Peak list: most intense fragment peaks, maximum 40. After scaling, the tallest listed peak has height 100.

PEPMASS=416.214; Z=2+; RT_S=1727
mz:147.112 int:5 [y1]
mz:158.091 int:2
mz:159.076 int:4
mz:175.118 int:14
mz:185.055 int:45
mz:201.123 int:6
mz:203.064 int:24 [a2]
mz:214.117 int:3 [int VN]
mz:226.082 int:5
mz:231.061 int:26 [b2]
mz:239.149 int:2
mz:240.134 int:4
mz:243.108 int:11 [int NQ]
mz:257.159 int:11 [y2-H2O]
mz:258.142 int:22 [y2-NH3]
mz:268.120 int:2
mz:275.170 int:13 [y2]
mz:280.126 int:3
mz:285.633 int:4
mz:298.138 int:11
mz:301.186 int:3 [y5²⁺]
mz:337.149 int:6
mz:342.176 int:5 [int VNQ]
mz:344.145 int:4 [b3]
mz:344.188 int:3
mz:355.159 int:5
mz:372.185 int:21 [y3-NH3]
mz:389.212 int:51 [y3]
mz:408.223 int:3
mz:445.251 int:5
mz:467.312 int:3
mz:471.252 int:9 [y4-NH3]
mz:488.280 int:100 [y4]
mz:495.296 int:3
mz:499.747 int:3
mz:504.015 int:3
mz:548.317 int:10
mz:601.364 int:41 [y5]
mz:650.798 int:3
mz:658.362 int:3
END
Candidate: DDIVNQK
Estimated probability: 0.99
Modifications: none
Matched intensity: 70%
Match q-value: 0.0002
Residues the ladder does not order: none

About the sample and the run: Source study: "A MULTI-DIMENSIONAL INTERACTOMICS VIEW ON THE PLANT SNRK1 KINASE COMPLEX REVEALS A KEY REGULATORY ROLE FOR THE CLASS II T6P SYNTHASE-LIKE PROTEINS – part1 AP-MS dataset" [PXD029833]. This one is from Arabidopsis thaliana. Digested with trypsin.